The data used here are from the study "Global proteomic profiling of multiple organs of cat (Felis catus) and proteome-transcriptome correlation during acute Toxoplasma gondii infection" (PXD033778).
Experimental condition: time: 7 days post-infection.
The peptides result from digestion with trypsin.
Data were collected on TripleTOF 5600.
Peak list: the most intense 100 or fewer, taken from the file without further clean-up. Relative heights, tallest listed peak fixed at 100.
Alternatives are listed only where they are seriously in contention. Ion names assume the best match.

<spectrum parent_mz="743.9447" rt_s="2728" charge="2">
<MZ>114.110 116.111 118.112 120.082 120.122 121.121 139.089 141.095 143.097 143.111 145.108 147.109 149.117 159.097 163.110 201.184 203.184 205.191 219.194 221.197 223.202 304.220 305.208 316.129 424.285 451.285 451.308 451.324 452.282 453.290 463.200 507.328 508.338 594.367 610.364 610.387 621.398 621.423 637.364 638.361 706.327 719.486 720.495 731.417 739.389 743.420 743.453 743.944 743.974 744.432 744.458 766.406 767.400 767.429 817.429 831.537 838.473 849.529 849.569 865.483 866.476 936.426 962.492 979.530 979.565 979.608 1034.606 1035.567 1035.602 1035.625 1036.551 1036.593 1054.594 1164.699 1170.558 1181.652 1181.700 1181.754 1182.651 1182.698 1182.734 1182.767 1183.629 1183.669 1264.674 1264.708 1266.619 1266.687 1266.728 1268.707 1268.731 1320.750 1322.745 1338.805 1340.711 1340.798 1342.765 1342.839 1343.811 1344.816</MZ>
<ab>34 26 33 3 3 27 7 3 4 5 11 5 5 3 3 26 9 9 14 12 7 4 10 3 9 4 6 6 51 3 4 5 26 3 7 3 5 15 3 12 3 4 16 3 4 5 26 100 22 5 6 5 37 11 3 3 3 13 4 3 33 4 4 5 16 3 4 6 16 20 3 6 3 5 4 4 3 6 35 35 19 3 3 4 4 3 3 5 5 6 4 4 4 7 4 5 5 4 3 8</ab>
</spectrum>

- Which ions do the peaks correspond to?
  451.324 -> y1 +K[iTRAQ8plex]; 508.338 -> y2 +G; 621.423 -> y3 +I; 720.495 -> y4 +V; 849.529 -> y5 +E; 1035.625 -> y6 +W; 452.282 -> b1 +[iTRAQ8plex]-F; 638.361 -> b2 +W; 767.400 -> b3 +E; 866.476 -> b4 +V; 979.565 -> b5 +I; 831.537 -> y5-H2O; 424.285 -> a1; 610.364 -> a2; 838.473 -> a4; 743.944 -> precursor++; 114.110 -> reporter; 116.111 -> reporter; 118.112 -> reporter; 120.122 -> reporter; 121.121 -> reporter

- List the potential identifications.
  [iTRAQ8plex]-FWEVIGK[iTRAQ8plex] (prob. 99%)

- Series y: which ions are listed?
  y1, y2, y3, y4, y5 and y6.